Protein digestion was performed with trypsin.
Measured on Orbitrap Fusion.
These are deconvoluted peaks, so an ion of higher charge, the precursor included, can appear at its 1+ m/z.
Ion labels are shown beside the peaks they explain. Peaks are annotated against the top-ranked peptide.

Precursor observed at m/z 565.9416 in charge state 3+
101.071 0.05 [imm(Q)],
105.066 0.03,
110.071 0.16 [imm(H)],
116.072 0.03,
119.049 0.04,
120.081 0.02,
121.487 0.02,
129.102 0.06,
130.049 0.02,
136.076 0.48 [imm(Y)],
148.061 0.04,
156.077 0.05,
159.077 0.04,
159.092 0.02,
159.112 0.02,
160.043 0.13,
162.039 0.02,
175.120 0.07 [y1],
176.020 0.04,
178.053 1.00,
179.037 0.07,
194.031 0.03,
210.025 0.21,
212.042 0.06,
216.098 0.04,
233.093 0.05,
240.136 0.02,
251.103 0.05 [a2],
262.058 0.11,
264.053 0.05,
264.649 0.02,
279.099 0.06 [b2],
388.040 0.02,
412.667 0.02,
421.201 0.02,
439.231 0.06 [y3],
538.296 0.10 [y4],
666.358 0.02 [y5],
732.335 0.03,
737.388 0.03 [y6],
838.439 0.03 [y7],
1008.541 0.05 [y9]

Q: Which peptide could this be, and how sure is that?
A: YDNSAHGLTAQVTYR
Certainty: 0.99
Competing matches: none

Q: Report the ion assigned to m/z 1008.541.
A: It is y9 at m/z 1008.541: the last 9 residues (GLTAQVTYR), charge 1+.

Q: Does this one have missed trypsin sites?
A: There are none.